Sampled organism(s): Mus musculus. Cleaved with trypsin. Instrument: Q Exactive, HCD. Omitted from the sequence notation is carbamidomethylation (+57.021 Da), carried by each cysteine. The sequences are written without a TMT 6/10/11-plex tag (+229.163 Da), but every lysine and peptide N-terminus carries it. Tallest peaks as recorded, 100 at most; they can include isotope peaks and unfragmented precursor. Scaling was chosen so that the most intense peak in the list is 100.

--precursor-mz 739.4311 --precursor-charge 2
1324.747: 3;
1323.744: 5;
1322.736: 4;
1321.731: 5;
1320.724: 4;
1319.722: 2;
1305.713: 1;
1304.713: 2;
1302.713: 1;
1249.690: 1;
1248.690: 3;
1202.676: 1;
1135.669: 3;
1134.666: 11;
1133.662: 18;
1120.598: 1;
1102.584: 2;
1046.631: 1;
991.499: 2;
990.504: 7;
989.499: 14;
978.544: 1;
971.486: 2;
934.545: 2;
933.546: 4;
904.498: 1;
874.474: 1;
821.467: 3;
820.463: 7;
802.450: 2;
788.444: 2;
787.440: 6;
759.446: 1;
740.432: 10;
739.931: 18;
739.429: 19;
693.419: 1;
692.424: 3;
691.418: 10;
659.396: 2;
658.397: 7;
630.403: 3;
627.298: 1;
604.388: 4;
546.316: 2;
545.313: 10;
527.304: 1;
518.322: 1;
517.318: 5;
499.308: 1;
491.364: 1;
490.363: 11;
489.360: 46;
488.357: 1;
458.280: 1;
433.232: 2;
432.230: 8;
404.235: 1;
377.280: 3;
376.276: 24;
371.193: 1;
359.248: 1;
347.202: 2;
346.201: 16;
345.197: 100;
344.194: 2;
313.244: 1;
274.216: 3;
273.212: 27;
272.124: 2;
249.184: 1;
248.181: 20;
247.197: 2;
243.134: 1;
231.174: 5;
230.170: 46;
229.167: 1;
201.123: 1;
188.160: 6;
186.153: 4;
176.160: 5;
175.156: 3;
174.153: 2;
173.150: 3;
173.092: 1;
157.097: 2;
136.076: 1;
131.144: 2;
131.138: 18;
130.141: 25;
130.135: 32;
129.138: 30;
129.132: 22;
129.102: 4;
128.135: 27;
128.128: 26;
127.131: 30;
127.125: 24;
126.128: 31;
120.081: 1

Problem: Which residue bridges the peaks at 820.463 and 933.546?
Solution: Observed difference: 113.083. Matching residue: leucine or isoleucine (L/I). Residue mass: 113.084.

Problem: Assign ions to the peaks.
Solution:
  376.28 y1
  820.46 y5
  933.55 y6
  1133.66 y8
  345.20 b1
  458.28 b2
  545.31 b3
  658.40 b4
  1102.58 b8
  359.25 y1-NH3
  802.45 y5-H2O
  527.30 b3-H2O
  517.32 a3
  630.40 a4
  739.43 precursor 2+
  201.12 int(IS)
  230.17 tag ion
  126.13 tag reporter
  127.13 tag reporter
  127.13 tag reporter
  128.13 tag reporter
  128.14 tag reporter
  129.13 tag reporter
  129.14 tag reporter
  130.14 tag reporter
  130.14 tag reporter
  131.14 tag reporter
  131.14 tag reporter
  231.17 tag ion isotope
  346.20 b1 isotope
  347.20 b1 2nd isotope
  377.28 y1 isotope
  518.32 a3 isotope
  546.32 b3 isotope
  659.40 b4 isotope
  739.93 precursor 2+ isotope
  740.43 precursor 2+ 2nd isotope
  821.47 y5 isotope
  934.55 y6 isotope
  1134.67 y8 isotope
  1135.67 y8 2nd isotope

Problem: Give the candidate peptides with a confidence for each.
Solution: DISLSVEEK
Probability: 0.95

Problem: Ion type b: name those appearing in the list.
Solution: b1, b2, b3, b4 and b8.

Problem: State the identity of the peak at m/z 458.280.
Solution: Peak m/z 458.280 -> b2: the first 2 residues (DI), charge 1+.